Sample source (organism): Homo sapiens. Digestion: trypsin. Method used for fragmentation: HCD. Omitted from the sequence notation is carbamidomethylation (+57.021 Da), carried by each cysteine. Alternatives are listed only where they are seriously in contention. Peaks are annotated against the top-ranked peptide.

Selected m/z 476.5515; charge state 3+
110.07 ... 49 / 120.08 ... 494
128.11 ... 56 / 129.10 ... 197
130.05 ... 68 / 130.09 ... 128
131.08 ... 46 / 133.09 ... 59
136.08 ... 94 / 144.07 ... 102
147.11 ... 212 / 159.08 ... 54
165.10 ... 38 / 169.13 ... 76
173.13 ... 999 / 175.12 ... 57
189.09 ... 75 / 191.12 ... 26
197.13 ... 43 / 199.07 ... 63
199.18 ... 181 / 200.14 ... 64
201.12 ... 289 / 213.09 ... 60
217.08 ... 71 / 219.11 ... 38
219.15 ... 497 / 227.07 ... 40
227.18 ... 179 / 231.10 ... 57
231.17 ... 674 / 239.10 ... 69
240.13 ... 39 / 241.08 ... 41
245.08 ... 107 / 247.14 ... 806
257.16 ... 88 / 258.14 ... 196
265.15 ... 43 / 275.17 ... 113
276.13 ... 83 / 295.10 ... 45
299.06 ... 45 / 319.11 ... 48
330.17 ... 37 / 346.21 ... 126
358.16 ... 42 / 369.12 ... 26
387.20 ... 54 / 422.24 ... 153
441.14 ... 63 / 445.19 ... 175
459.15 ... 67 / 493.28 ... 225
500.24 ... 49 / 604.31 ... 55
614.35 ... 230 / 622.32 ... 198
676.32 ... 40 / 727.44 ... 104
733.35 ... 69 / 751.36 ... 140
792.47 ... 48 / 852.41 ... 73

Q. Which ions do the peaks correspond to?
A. 120.08 imm. F | 129.10 y1-H2O | 130.09 y1-NH3 | 147.11 y1 | 173.13 a2 | 191.12 int AF-CO | 201.12 b2 | 213.09 int TE-H2O | 217.08 int ED-CO | 219.11 int AF | 227.07 int ED-H2O | 231.10 int TE | 245.08 int ED | 247.14 y4++ | 257.16 y2-H2O | 258.14 y2-NH3 | 275.17 y2 | 276.13 int FQ | 330.17 b3 | 358.16 int IED | 422.24 y3 | 445.19 b4 | 493.28 y4 | 604.31 y5-H2O | 622.32 y5 | 733.35 y6-H2O | 751.36 y6 | 852.41 y7

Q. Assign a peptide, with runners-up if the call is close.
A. SIEDMTEEAFQK
Reliability: secure, 99%

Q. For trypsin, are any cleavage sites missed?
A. No site was missed.

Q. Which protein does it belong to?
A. Insulin-degrading enzyme (IDE, P14735), residues 873 to 884.

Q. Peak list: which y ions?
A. y1, y2, y3, y4, y5, y6 and y7.

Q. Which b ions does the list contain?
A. b2, b3 and b4.